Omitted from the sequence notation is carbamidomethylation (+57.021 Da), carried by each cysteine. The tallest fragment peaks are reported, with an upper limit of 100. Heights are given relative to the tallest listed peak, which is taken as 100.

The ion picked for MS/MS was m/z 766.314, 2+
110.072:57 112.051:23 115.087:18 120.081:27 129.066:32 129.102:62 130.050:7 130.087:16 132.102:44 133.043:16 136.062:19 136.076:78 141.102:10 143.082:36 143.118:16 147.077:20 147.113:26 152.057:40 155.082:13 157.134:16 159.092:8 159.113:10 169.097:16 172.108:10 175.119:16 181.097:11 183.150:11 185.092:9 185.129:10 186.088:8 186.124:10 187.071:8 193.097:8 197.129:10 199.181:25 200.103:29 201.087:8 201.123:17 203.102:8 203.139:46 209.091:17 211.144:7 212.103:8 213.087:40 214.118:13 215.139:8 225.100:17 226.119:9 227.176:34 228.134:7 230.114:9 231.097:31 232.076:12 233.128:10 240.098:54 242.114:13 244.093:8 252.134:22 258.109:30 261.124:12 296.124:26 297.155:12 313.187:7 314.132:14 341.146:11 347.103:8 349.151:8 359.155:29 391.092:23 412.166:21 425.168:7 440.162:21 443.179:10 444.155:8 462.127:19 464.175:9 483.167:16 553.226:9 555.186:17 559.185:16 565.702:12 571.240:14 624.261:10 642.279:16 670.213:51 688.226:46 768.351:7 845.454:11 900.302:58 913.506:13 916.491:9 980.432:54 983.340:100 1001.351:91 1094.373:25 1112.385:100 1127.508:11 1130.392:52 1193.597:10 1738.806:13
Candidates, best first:
  EPACDDPDTEQAAL (high)
Modified residues: only the fixed ones
Molecular formula: C61H94N16O28S
Monoisotopic mass: 1530.6144 Da
Bond coverage: 6 of 13
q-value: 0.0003
Protein match: Alpha-2-HS-glycoprotein (AHSG, P12763)
Location: 29-42
Cleavage: one end was not made by the enzyme
Residues whose order the peaks leave open: E1-D6, P7-D8, Q11-A12
Fragment ions: y1 = 132.102; imm. C(cam) = 133.043; y2-H2O = 185.129; y2 = 203.139; b2-H2O = 209.091; internal PDT-H2O = 296.124; internal PDT = 314.132; internal TEQ-H2O = 341.146; internal ACD = 347.103; internal TEQ = 359.155; internal CDD = 391.092; b4-H2O = 440.162; internal PDTE = 443.179; internal PACD = 444.155; internal ACDD = 462.127; b5-H2O = 555.186; internal PACDD = 559.185; internal PDTEQ = 571.240; b6-H2O = 670.213; b6 = 688.226; b8 = 900.302; b9-H2O = 983.340; b9 = 1001.351; b10-H2O = 1112.385; b10 = 1130.392

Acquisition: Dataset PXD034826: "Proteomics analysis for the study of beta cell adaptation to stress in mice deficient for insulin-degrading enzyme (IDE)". The material is from Mus musculus. Experimental condition: strain: NOD; material: pancreatic islets. Enzymatic digestion was performed using trypsin. The peptides were measured on timsTOF. The software merged each recognised isotope cluster into one peak at charge 1.